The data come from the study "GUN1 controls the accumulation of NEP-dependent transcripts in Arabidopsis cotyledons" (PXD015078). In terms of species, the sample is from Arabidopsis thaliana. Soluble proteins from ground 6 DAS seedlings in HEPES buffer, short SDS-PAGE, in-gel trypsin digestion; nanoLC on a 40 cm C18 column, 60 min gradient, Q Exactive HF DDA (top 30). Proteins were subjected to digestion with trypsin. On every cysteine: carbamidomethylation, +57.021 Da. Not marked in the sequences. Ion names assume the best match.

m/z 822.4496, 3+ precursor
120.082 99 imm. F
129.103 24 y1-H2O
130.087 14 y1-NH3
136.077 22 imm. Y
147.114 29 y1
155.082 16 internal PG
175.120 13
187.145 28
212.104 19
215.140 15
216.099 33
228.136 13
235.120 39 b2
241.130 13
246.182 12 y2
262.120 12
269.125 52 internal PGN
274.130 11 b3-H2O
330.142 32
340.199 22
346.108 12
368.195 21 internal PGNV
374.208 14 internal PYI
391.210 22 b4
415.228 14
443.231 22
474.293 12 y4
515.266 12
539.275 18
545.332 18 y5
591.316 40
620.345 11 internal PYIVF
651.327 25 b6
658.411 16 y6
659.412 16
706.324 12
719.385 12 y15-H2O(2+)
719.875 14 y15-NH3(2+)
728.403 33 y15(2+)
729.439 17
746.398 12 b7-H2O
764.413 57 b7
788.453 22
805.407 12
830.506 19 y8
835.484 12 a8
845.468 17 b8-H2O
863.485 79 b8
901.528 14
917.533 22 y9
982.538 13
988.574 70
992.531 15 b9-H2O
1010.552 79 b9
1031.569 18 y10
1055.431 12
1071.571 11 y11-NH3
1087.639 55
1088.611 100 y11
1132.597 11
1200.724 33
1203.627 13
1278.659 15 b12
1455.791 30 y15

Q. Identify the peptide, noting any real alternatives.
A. HPGVPYIVFPGNVGNSTALAEVVK
Match probability: 99%
Alternatives: nothing close

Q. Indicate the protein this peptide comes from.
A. T10O22.24 (Q9LM23), residues 1178 to 1201 (not unique: other genes encoding it, 4).

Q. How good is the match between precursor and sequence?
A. Calculation gives m/z 822.4444, hence an error of +6.3 ppm.

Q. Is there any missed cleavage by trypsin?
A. No, none.